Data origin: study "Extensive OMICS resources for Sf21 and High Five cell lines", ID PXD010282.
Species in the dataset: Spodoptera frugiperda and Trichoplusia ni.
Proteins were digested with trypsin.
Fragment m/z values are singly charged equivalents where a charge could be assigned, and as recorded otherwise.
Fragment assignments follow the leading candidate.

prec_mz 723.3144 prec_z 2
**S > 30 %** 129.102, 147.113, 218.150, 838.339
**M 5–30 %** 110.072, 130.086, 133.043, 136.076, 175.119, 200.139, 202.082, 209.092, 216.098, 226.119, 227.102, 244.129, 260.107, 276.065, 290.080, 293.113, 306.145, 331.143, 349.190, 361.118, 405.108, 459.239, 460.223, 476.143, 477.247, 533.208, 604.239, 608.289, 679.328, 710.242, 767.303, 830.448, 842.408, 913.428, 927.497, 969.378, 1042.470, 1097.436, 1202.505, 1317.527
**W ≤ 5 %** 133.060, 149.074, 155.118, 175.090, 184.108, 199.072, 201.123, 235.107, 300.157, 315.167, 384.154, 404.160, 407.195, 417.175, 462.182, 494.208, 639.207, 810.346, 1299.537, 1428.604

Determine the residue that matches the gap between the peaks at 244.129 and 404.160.
Spacing 160.031 -> cysteine (C) with carbamidomethylation, residue mass 160.031.

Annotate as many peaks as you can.
129.10 y1-H2O | 130.09 y1-NH3 | 133.04 imm. C(cam) | 136.08 imm. Y | 147.11 y1 | 200.14 y2-H2O | 201.12 y2-NH3 | 218.15 y2 | 226.12 b2-H2O | 227.10 b2-NH3 | 235.11 AY internal | 244.13 b2 | 260.11 MQ internal | 276.07 DC[Carbamidomethyl] internal | 290.08 C[Carbamidomethyl]E internal | 306.15 AYA internal | 331.14 AMQ internal | 349.19 y3 | 361.12 C[Carbamidomethyl]EA internal | 384.15 b6^2+ | 404.16 b3 | 405.11 DC[Carbamidomethyl]E internal | 459.24 y4-H2O | 460.22 y4-NH3 | 462.18 AMQM internal | 476.14 DC[Carbamidomethyl]EA internal | 477.25 y4 | 494.21 YAMQ internal | 604.24 b5 | 608.29 y5 | 679.33 y6 | 767.30 b6 | 810.35 a7 | 838.34 b7 | 913.43 y8 | 969.38 b8 | 1042.47 y9 | 1097.44 b9 | 1202.51 y10 | 1317.53 y11

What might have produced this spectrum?
KDC[Carbamidomethyl]EAYAMQMAK (0.99)

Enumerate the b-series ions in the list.
b2, b3, b5, b6, b7, b8 and b9.